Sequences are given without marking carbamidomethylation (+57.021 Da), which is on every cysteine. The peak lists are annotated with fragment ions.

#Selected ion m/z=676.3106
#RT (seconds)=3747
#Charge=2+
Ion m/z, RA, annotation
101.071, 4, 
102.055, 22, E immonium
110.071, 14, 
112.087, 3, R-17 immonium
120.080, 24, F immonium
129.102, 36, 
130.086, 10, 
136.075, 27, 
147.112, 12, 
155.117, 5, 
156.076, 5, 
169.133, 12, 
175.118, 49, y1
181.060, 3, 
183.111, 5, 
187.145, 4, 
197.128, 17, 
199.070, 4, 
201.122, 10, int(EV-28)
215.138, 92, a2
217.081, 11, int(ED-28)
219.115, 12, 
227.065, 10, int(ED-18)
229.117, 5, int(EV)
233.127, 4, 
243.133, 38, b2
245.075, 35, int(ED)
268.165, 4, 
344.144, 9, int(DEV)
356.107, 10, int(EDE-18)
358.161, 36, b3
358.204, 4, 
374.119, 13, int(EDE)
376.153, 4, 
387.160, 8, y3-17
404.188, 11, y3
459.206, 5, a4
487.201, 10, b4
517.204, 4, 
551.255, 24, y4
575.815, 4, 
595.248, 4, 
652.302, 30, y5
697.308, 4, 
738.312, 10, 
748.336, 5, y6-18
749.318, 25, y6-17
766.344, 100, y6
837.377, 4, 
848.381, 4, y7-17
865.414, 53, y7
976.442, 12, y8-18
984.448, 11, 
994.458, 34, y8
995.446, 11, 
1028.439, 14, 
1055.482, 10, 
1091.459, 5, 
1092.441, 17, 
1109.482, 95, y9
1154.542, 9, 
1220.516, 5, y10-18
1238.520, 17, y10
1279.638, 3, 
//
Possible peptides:
1. LEDEVNTFNDR, very strong, 99%
Mods: none; Calculated monoisotopic mass: 1350.6052 Da; Intensity explained: 73%; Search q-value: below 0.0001; From protein: Septin (MEDL_22122, A0A8S3RF37); Protein positions: 384-394; Precursor neutral mass: 1350.607 Da; Order not shown by the fragments: N9-D10

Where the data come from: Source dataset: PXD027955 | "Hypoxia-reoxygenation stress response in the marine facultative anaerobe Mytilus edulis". The specimen is from Mytilus edulis. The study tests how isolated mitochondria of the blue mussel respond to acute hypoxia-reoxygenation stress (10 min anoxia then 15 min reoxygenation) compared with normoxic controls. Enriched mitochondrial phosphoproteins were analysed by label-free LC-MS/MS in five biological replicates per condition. Sample details: material: digestive gland mitochondria; extract: phosphoprotein enrichment; treatment: normoxic control. Protease used: trypsin. Instrument | Q Exactive.